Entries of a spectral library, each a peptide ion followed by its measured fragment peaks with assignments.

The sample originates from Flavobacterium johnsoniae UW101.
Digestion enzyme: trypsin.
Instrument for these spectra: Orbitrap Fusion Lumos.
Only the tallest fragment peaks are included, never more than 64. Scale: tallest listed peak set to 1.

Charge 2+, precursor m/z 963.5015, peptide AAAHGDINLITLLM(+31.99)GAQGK
164.081,0.167
181.107,0.315 = int. AH-CO
186.122,0.141 = a3
195.086,0.229 = int. HG
204.133,0.718 = y2
209.102,0.332 = int. AH
215.138,0.155 = int. IT
221.058,0.259 = int. M(+31.99)G
228.133,0.191 = int. IN
235.118,0.122
277.120,0.199 = int. LM(+31.99)
292.096,0.215 = int. M(+31.99)GA
310.113,0.510 = int. HGD
310.211,0.144
314.181,0.433 = y3-H2O
315.165,0.764 = y3-NH3
323.181,0.834 = a4
332.191,0.480 = y3
334.142,0.196 = int. LM(+31.99)G
341.216,0.142 = int. INL
351.175,0.662 = b4
381.150,0.272 = int. AHGD
395.202,0.151
400.180,0.131 = int. GDIN
403.228,0.261 = y4
405.178,0.195 = int. LM(+31.99)GA
408.197,0.309 = b5
423.197,0.168 = int. HGDI
460.249,0.629 = y5
513.264,0.172
523.223,0.915 = b6
530.279,0.164 = b11-H2O²⁺
537.238,0.219
539.284,0.174 = b11²⁺
606.252,0.131 = y6-NH3
608.313,0.214 = a7
623.278,0.749 = y6
636.307,0.494 = b7
650.322,0.295
722.356,0.153 = a8
736.361,0.645 = y7
750.349,0.899 = b8
763.405,0.172
835.438,0.296 = a9
846.428,0.177
849.445,0.366 = y8
857.449,0.125
863.432,1.000 = b9
900.497,0.353
950.492,0.658 = y9
959.509,0.155
976.515,0.545 = b10
1059.552,0.562 = b11-H2O
1063.576,0.247 = y10
1064.578,0.264 = y10 13C
1077.562,0.256 = b11
1172.636,0.180 = b12-H2O
1173.633,0.190 = b12-H2O 13C
1176.658,0.143 = y11
1190.643,0.145 = b12
1290.697,0.152 = y12
1291.700,0.189 = y12 13C
1575.829,0.142 = y15
1576.829,0.218 = y15 13C
How sure: good, 90%